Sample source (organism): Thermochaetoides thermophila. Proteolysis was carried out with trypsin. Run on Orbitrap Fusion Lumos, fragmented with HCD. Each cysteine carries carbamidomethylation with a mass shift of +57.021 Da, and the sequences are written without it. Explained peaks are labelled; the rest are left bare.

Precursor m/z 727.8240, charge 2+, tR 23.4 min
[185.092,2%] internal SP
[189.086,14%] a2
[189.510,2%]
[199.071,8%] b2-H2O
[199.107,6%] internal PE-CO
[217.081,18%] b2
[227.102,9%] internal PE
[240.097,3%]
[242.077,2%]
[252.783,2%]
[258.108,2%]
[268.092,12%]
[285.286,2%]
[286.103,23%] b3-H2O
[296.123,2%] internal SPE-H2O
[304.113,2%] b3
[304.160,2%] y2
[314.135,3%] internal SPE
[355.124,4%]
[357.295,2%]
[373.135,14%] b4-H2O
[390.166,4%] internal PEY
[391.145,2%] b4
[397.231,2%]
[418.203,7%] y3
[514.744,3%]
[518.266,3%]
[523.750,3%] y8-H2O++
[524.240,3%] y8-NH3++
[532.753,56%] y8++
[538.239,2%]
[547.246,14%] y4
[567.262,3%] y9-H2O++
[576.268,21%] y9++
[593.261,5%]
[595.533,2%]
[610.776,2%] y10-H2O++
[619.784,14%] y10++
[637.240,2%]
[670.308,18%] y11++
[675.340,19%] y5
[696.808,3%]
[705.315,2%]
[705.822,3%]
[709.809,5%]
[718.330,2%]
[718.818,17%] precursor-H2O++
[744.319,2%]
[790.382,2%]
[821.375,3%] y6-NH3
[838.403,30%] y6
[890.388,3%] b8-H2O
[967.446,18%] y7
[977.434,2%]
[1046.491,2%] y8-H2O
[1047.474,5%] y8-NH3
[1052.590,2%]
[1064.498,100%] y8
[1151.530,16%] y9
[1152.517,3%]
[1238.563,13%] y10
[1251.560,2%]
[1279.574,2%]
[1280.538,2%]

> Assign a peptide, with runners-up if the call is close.
DTSSPEYKENER [99%]

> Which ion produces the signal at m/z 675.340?
You are looking at y5 at m/z 675.340, which corresponds to the last 5 residues (KENER), charge 1+.